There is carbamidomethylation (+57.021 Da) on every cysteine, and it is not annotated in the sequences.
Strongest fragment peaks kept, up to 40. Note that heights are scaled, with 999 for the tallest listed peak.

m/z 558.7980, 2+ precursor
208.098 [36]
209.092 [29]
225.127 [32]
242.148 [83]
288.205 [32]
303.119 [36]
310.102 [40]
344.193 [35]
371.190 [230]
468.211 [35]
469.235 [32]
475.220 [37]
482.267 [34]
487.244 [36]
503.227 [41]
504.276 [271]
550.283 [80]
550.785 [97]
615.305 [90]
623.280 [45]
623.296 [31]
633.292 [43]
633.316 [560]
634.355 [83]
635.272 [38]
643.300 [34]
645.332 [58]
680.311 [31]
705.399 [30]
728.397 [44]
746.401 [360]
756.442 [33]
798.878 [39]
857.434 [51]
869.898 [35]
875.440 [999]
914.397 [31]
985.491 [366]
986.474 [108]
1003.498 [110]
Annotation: 288.205 = y2; 504.276 = y4; 633.316 = y5; 746.401 = y6; 875.440 = y7; 1003.498 = y8; 242.148 = b2; 371.190 = b3; 487.244 = y4-NH3; 615.305 = y5-H2O; 857.434 = y7-H2O; 985.491 = y8-H2O; 986.474 = y8-NH3; 550.283 = p-NH3²⁺; 550.785 = p-NH3²⁺ iso1
Possible peptides: {"LQELESELR": 0.99}
Mods: none
Chemical formula: C47H81N13O18
Precursor mass error: -0.7 ppm
Neutral mass: 1115.581 Da
Order not shown by the fragments: S6-E7, L8-R9

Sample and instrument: Sample source (organism): Saccharomyces cerevisiae. Vacuoles were isolated from wild-type and vps35 deletion Saccharomyces cerevisiae grown to stationary phase and analysed by label-free proteomics. The aim was to identify retromer cargoes that accumulate in vacuoles when the retromer subunit Vps35 is missing. Conditions of this sample: strain: BY4741; material: isolated vacuoles; genotype: vps35 deletion; time: stationary phase. Proteins were subjected to digestion with trypsin. Instrument: timsTOF Pro.